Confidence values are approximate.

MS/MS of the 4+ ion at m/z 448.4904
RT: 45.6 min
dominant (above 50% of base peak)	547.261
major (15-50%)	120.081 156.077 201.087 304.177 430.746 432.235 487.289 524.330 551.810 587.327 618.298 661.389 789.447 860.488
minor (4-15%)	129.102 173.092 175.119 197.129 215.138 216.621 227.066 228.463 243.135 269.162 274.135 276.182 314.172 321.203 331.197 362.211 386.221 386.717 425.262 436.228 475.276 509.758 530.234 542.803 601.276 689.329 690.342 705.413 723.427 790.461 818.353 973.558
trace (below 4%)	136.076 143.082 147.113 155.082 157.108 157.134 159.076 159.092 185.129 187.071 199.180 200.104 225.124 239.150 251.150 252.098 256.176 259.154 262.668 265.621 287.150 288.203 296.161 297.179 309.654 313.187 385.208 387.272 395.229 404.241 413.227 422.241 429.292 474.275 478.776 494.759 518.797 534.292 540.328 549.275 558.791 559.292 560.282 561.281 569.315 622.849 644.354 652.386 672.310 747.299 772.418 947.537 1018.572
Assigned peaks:
156.077 → y1 +H
269.162 → y2 +L
425.262 → y3 +R
524.330 → y4 +V
262.668 → y4²⁺
661.389 → y5 +H
331.197 → y5²⁺
789.447 → y6 +Q
395.229 → y6²⁺
860.488 → y7 +A
430.746 → y7²⁺
973.558 → y8 +L
487.289 → y8²⁺
551.810 → y9²⁺ +E
587.327 → y10²⁺ +A
622.849 → y11²⁺ +A
304.177 → b2 +RF
432.235 → b3 +Q
216.621 → b3²⁺
547.261 → b4 +D
274.135 → b4²⁺
618.298 → b5 +A
309.654 → b5²⁺
689.329 → b6 +A
251.150 → y2-H2O
772.418 → y6-NH3
386.717 → y6-NH3²⁺
478.776 → y8-NH3²⁺
542.803 → y9-H2O²⁺
287.150 → b2-NH3
530.234 → b4-NH3
265.621 → b4-NH3²⁺
601.276 → b5-NH3
672.310 → b6-NH3
276.182 → a2
404.241 → a3
143.082 → AA internal
157.134 → LA-CO internal
159.076 → DA-CO internal
173.092 → AE-CO internal
185.129 → LA internal
187.071 → DA internal
200.104 → AQ internal
201.087 → AE internal
215.138 → EL-CO internal
225.124 → EL-H2O internal
243.135 → EL internal
256.176 → VR internal
296.161 → AEL-H2O internal
313.187 → LAQ internal
314.172 → AEL internal
385.208 → AAEL internal
436.228 → AQHV internal
120.081 → imm(F)
Proposed peptide: RFQDAAELAQHVRLH, almost certain
Mods: none; Formula: C78H123N27O22; Calculated mass: 1789.9336 Da; Precursor mass error: -0.6 ppm; Backbone bonds with an ion: 13 of 14; Observed mass: 1789.932 Da

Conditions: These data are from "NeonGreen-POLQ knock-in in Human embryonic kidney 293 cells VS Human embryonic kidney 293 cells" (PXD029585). The sample is from Homo sapiens. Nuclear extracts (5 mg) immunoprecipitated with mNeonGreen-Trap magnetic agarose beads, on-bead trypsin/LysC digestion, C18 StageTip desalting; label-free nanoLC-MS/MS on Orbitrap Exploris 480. Protein cleavage by trypsin. Instrument: Orbitrap Exploris 480; fragmentation: HCD.